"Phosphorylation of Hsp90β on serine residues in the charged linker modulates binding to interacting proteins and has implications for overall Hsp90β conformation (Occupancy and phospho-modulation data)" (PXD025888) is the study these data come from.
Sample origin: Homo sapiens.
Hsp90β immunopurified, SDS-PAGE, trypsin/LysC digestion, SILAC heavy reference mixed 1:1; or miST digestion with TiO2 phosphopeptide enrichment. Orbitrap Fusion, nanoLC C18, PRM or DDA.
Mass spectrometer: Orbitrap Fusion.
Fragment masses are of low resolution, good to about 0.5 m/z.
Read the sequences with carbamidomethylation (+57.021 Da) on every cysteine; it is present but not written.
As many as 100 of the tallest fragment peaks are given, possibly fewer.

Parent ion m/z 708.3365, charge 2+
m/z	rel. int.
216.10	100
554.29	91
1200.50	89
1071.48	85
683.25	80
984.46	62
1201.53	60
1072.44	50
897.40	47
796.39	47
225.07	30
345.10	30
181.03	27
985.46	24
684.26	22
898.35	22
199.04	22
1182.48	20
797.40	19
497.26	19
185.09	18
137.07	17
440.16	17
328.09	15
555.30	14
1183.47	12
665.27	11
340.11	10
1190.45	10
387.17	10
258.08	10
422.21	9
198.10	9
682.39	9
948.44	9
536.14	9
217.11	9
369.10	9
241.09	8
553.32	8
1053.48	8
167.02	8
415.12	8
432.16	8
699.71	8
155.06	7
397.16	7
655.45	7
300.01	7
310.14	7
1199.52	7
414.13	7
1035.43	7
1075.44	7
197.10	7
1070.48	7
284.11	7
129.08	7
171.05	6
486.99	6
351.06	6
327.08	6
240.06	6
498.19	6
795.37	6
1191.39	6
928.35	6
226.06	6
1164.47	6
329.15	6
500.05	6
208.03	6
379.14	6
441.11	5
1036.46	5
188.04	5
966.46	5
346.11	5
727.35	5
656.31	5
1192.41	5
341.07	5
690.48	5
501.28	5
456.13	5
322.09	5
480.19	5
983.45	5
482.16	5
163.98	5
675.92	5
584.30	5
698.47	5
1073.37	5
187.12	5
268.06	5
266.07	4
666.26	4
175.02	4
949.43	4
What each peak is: 167.02 y1-18; 185.09 y1; 188.04 a2; 198.10 b2-18; 199.04 b2-17; 216.10 b2; 327.08 b3-18; 328.09 b3-17; 345.10 b3; 414.13 b4-18; 415.12 b4-17; 422.21 y4-18; 432.16 b4; 440.16 y4; 441.11 y4 iso1; 480.19 y5-17; 497.26 y5; 498.19 y5 iso1; 536.14 y11^2 or y6-18; 554.29 y6; 555.30 y6 iso1; 665.27 y7-18 or y13^2; 683.25 y7; 684.26 y7 iso1; 796.39 y8; 797.40 y8 iso1; 897.40 y9; 898.35 y9 iso1; 966.46 y10-18; 984.46 y10; 985.46 y10 iso1; 1053.48 y11-18; 1071.48 y11; 1072.44 y11 iso1; 1182.48 y12-18; 1200.50 y12; 1201.53 y12 iso1
Rank 1: SQESSTLEGGPSAR(+10.01) (almost certain, 99%)
Molecular formula: C49[13C]6H92N14[15N]4O25 | Intensity explained: 70% | Bonds covered: 10 of 13 | Source protein: Protein phosphatase 1 regulatory subunit 12C (PPP1R12C, Q9BZL4) | Neutral mass: 1414.658 Da | Order taken from the database: S1-Q2, P11-A13